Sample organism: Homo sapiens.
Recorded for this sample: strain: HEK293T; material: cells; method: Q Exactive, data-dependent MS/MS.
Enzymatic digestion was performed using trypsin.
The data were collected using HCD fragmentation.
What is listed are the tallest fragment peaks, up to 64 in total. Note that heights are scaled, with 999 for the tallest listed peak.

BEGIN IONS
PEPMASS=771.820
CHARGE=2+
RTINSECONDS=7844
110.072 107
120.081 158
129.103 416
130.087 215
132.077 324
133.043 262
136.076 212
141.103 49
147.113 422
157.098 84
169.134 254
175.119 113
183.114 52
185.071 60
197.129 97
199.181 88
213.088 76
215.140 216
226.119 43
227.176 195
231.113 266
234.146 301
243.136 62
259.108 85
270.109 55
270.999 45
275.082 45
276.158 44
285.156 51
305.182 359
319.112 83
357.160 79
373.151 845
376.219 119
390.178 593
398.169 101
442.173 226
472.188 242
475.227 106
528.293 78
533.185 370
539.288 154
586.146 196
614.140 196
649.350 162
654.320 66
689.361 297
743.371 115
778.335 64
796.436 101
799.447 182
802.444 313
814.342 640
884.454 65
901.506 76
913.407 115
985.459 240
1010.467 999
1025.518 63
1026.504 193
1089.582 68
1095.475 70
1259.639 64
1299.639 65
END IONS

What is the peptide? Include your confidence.
#1 [-17.0265]-QFNC[+57.0215]PVC[+57.0215]DYAASK (99%)

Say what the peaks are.
120.08: immonium F
129.10: y1-H2O
130.09: y1-NH3
133.04: immonium C(cam)
136.08: immonium Y
147.11: y1
169.13: int PV-CO
197.13: int PV
231.11: a2
234.15: y2
259.11: b2
275.08: int NC[+57.0215]
305.18: y3
357.16: int C[+57.0215]PV
373.15: b3
376.22: y4
472.19: int PVC[+57.0215]D
533.19: b4
539.29: y5
654.32: y6
814.34: y7
913.41: y8
1010.47: y9

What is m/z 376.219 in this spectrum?
The peak at m/z 376.219 is y4: the last 4 residues (AASK), charge 1+.

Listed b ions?
b2, b3 and b4.

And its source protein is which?
RE1-silencing transcription factor (REST, Q13127), residues 388 to 400.

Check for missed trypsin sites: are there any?
Zero.